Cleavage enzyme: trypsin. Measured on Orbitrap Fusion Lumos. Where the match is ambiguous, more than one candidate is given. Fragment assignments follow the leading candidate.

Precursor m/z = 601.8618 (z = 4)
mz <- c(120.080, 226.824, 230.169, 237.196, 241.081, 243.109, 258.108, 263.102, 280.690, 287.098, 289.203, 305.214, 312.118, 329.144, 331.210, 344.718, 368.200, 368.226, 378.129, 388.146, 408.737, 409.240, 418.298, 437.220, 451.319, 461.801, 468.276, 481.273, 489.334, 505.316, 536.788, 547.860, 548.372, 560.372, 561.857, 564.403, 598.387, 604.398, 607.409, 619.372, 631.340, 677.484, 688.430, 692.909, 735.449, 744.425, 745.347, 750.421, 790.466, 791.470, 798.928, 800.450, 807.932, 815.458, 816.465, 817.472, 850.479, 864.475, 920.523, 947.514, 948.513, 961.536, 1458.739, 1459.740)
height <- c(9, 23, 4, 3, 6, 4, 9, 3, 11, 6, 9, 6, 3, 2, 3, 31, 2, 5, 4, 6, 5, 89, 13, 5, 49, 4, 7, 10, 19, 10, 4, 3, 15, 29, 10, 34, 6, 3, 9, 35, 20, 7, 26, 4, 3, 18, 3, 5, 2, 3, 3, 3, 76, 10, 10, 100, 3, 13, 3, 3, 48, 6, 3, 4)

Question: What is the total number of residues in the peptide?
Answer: Peptide length = 13 residues.

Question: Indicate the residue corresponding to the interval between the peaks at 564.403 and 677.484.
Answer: Peak-to-peak difference 113.081; matches leucine or isoleucine (L/I), residue mass 113.084.

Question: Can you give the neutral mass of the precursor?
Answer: Take the m/z, subtract 1.00728, multiply what remains by 4, and you get 2403.418 Da.

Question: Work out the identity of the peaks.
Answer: y1 +K(tmtpro) = 451.319, y2 +L = 564.403, y3 +L = 677.484, b3²⁺ +(tmtpro)-K(tmtpro)AN = 461.801, b4²⁺ +S = 505.316, b5²⁺ +L = 561.857, b6²⁺ +D = 619.372, b7²⁺ +F = 692.909, b8²⁺ +D = 750.421, b9²⁺ +D = 807.932, b10²⁺ +L = 864.475, DFD internal = 378.129, Imm-F = 120.080, whole tag = 305.214

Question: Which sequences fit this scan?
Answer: (tmtpro)-K(tmtpro)ANSLDFDDLLLK(tmtpro)
Chance of being right: 99%

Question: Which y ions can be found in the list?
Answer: y1, y2 and y3.

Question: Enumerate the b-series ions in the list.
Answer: b3, b4, b5, b6, b7, b8, b9 and b10.

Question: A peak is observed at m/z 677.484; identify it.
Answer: m/z 677.484 represents y3, namely the last 3 residues (LLK), charge 1+.

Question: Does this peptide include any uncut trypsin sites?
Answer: 1, namely after K1.